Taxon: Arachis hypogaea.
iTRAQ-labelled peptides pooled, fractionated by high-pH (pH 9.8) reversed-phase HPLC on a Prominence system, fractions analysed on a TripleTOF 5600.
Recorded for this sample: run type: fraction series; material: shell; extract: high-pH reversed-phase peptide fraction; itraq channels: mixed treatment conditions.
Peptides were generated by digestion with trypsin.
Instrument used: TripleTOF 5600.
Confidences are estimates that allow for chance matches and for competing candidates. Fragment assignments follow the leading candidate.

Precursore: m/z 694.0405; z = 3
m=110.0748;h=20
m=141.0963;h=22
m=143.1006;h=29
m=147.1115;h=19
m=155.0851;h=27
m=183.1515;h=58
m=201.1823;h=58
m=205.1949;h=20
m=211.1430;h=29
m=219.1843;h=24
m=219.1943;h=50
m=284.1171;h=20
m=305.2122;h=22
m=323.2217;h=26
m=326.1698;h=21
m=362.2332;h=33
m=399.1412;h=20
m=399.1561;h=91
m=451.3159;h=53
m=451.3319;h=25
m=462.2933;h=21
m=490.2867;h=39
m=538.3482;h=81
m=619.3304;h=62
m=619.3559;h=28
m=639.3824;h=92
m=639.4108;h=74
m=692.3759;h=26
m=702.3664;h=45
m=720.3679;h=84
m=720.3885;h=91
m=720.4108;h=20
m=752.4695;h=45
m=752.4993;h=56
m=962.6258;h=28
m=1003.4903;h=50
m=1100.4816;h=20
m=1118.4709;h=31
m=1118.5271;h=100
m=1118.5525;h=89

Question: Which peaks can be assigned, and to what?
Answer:
m/z 451.3159: y1
m/z 538.3482: y2
m/z 752.4695: y4
m/z 962.6258: y6
m/z 362.2332: b1
m/z 490.2867: b2
m/z 619.3304: b3
m/z 720.3885: b4
m/z 1003.4903: b7
m/z 1118.5271: b8
m/z 702.3664: b4-H2O
m/z 462.2933: a2
m/z 326.1698: internal DPL
m/z 305.2122: cleaved tag

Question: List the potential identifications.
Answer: [+304.2054]-GQETPGEDPLLTSK[+304.2054], probability 99%